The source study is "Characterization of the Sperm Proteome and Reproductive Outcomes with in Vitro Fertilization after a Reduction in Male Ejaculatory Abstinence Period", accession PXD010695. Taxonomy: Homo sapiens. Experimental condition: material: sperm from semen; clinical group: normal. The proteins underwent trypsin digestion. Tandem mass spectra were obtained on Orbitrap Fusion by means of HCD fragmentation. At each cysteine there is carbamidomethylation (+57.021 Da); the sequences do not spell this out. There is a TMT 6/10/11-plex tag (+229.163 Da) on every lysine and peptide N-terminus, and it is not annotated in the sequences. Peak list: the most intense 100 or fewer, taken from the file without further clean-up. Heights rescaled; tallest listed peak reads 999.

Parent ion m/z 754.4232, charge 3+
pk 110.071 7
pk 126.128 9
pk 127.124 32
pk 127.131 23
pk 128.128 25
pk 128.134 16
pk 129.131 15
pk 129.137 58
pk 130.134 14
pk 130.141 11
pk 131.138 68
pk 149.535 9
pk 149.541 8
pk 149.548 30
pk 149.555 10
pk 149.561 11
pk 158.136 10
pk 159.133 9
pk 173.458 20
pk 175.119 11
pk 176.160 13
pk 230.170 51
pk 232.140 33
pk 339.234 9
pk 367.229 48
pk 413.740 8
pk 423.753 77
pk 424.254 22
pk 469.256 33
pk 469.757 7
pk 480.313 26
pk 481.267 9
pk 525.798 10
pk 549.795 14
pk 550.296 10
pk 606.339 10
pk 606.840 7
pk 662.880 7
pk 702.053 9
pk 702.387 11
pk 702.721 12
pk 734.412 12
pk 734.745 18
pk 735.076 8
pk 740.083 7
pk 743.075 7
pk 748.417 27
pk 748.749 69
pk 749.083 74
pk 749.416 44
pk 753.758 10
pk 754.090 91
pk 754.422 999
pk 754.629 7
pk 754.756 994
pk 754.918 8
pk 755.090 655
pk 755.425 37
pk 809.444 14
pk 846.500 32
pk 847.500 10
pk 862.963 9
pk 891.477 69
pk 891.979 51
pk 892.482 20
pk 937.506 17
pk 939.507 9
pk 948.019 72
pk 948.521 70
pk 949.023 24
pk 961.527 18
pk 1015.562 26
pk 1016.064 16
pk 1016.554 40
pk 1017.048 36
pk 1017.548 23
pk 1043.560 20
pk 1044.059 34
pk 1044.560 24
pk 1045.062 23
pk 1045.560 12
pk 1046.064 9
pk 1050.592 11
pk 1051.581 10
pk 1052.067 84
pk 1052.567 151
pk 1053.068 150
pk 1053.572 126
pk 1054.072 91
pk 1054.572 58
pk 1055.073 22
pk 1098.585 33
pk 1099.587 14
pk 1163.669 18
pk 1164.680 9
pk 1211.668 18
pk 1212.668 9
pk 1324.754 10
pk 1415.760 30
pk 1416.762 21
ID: HLGGSQQLLHN(+0.98)KQEGR [0.99]
Cleavages seen: 11 of 15
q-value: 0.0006
Protein's organism: Homo sapiens
Residues the ladder does not order: G4-Q6, K12-E14
Matched peaks: 110.071 imm. H, 126.128 tag reporter, 127.124 tag reporter, 127.131 tag reporter, 128.128 tag reporter, 128.134 tag reporter, 129.131 tag reporter, 129.137 tag reporter, 130.134 tag reporter, 130.141 tag reporter, 131.138 tag reporter, 175.119 y1+, 230.170 intact tag, 232.140 y2+, 339.234 a1+, 367.229 b1+, 423.753 y5++, 424.254 y5++ isotope, 469.256 b7++, 469.757 b7++ isotope, 480.313 b2+, 481.267 y6++, 525.798 b8++, 549.795 y7++, 550.296 y7++ isotope, 606.339 y8++, 606.840 y8++ isotope, 662.880 y9++, 748.417 precursor-H2O+++, 748.749 precursor-NH3+++, 749.083 precursor-NH3+++ isotope, 749.416 precursor-NH3+++ 2nd isotope, 754.422 precursor+++, 754.756 precursor+++ isotope, 755.090 precursor+++ 2nd isotope, 755.425 precursor+++ 3rd isotope, 809.444 b6+, 846.500 y5+, 847.500 y5+ isotope, 862.963 y13++, 891.477 y14++, 891.979 y14++ isotope, 892.482 y14++ 2nd isotope, 937.506 b7+, 939.507 y15-NH3++, 948.019 y15++, 948.521 y15++ isotope, 949.023 y15++ 2nd isotope, 961.527 y6+, 1015.562 b14++, 1016.064 b14++ isotope, 1050.592 b8+, 1098.585 y7+, 1099.587 y7+ isotope, 1163.669 b9+, 1164.680 b9+ isotope, 1211.668 y8+, 1212.668 y8+ isotope, 1324.754 y9+, 1415.760 b11+, 1416.762 b11+ isotope